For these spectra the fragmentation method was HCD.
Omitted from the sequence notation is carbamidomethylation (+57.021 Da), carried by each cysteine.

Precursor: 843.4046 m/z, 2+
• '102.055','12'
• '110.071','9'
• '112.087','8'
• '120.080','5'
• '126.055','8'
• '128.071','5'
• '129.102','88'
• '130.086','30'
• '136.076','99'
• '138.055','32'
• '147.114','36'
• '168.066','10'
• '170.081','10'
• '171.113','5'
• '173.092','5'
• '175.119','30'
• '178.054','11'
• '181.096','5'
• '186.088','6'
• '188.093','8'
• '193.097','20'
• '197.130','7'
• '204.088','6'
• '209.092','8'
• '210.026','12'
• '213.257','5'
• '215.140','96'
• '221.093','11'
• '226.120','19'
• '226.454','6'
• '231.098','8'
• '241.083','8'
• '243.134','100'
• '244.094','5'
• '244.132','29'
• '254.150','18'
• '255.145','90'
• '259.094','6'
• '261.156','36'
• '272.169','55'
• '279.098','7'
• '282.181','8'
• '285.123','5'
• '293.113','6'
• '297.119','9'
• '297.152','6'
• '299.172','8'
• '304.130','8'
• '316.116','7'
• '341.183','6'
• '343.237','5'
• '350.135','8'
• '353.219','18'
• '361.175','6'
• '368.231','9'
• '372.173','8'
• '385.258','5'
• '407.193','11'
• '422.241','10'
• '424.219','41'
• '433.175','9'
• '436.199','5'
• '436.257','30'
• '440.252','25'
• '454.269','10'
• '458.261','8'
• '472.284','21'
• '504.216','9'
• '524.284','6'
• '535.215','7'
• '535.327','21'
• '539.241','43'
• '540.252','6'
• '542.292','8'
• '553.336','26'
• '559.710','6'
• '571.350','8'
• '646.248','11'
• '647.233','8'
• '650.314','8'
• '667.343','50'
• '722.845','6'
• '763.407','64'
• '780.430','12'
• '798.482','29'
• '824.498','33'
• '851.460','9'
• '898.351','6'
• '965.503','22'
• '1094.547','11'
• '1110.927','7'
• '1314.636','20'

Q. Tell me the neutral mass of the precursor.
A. Using (m/z − 1.00728) × 2, the mass is 1684.795 Da.

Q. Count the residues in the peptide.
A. The peptide has 14 residues.

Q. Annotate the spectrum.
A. 147.114 y(1) +K, 261.156 y(2) +N, 424.219 y(3) +Y, 539.241 y(4) +D, 667.343 y(5) +K, 780.430 y(6) +I, 851.460 y(7) +A, 965.503 y(8) +N, 1094.547 y(9) +E, 1314.636 y(11) +GY, 243.134 b(2) +LE, 372.173 b(3) +E, 129.102 y(1)-H2O, 130.086 y(1)-NH3, 244.132 y(2)-NH3, 407.193 y(3)-NH3, 650.314 y(5)-NH3, 763.407 y(6)-NH3, 215.140 a(2), 186.088 internal-NA, 193.097 internal-GY-CO, 221.093 internal-GY, 231.098 internal-EE-CO, 241.083 internal-EE-H2O, 244.094 internal-EN, 259.094 internal-EE, 279.098 internal-DY, 293.113 internal-YE, 299.172 internal-NAI, 316.116 internal-EEG, 350.135 internal-EGY, 102.055 imm E, 136.076 imm Y

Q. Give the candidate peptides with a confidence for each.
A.
1. LEEGYENAIKDYNK (prob. 0.99)

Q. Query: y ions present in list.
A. y1, y2, y3, y4, y5, y6, y7, y8, y9 and y11.